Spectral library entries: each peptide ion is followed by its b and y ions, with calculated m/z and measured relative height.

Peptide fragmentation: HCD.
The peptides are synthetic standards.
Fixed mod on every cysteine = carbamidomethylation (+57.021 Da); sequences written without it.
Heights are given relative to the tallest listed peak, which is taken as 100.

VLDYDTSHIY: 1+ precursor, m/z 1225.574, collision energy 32
213.160 6 b2+
295.165 6 y2+
328.187 15 b3+
432.224 47 y3+
519.256 21 y4+
606.277 14 b5+
620.304 21 y5+
707.325 10 b6+
735.331 8 y6+
794.357 14 b7+
898.394 16 y7+
931.416 100 b8+
1013.421 7 y8+
1044.500 51 b9+
1126.505 3 y9+

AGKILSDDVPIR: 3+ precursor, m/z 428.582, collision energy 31
129.066 2 b2+
175.119 22 y1+
193.132 21 y3++
257.161 5 b3+
288.203 10 y2+
343.198 2 b7++
370.245 13 b4+
385.256 100 y3+
400.711 3 b8++
401.209 2 y7++
483.329 10 b5+
484.324 10 y4+
599.351 7 y5+
685.388 4 b7+
714.378 3 y6+
800.415 23 b8+
801.410 11 y7+

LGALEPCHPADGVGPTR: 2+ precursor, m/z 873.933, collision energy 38
171.113 23 b2+
175.119 8 y1+
242.150 50 b3+
355.234 3 b4+
373.219 3 y3+
430.241 10 y4+
435.227 4 y9++
484.277 1 b5+
503.757 11 y10++
583.772 3 y11++
586.331 88 y6+
632.299 14 y12++
687.827 5 b14++
701.358 7 y7+
772.395 8 y8+
869.448 100 y9+
878.419 5 b8+
1006.506 17 y10+
1166.537 6 y11+
1263.590 50 y12+
1374.647 2 b14+
1392.632 3 y13+

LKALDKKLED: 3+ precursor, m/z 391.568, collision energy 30
134.045 42 y1+
242.186 13 b2+
263.087 6 y2+
313.223 9 b3+
316.684 12 y5++
374.198 9 y6++
376.171 3 y3+
399.266 6 b7++
430.740 17 y7++
466.258 68 y8++
504.266 21 y4+
520.329 3 b9++
530.306 100 y9++
541.334 7 b5+
632.361 20 y5+
669.429 11 b6+
747.388 27 y6+
797.524 5 b7+
860.472 13 y7+
931.509 13 y8+

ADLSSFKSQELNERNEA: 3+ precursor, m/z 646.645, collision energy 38
187.071 67 b2+
300.155 18 b3+
333.140 3 y3+
387.187 7 b4+
489.242 37 y4+
547.262 3 b10++
618.284 30 y5+
621.288 2 b6+
659.323 27 y11++
732.327 83 y6+
732.857 9 y12++
776.374 11 y13++
819.890 14 y14++
836.415 2 b8+
845.411 50 y7+
876.432 4 y15++
933.945 2 y16++
964.473 2 b9+
974.454 33 y8+
1093.516 4 b10+
1102.512 29 y9+
1189.544 100 y10+
1317.639 17 y11+
1464.708 4 y12+
1551.740 1 y13+

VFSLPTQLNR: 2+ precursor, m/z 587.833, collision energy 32
175.119 3 y1+
247.144 23 b2+
289.162 2 y2+
334.176 22 b3+
364.706 16 y6++
402.246 3 y3+
421.248 2 y7++
530.305 3 y4+
631.352 5 y5+
728.405 100 y6+
841.489 7 y7+
928.521 41 y8+
1075.589 3 y9+

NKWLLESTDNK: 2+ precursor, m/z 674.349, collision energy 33
147.113 9 y1+
243.145 55 b2+
261.156 42 y2+
376.183 8 y3+
429.224 54 b3+
477.230 13 y4+
542.309 27 b4+
564.262 39 y5+
617.327 14 y10++
655.393 12 b5+
693.305 37 y6+
784.435 6 b6+
806.389 64 y7+
871.467 2 b7+
919.473 90 y8+
1087.542 12 b9+
1105.552 100 y9+

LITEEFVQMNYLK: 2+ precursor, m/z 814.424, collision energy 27
147.113 12 y1+
227.175 52 b2+
260.197 11 y2+
328.223 16 b3+
423.260 12 y3+
457.266 7 b4+
537.303 19 y4+
586.308 12 b5+
668.344 34 y5+
796.402 66 y6+
832.445 6 b7+
895.471 53 y7+
960.504 5 b8+
1042.539 66 y8+
1171.582 49 y9+
1300.624 32 y10+
1401.672 100 y11+

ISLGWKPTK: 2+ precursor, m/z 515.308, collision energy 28
147.113 14 y1+
201.123 49 b2+
248.160 3 y2+
314.207 1 b3+
330.197 3 y5++
345.213 36 y3+
358.708 9 y6++
371.229 4 b4+
415.250 75 y7++
458.766 90 y8++
473.308 16 y4+
557.308 5 b5+
659.388 18 y5+
685.403 3 b6+
716.409 100 y6+
782.456 2 b7+
829.493 74 y7+
883.504 6 b8+
916.525 88 y8+

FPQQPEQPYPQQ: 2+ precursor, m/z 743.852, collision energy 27
147.076 20 y1+
275.135 5 y2+
372.188 100 y3+
373.187 11 b3+
501.246 14 b4+
535.251 2 y4+
632.304 11 y5+
727.341 8 b6+
855.400 30 b7+
986.458 3 y8+
1115.516 68 b9+
1340.627 8 b11+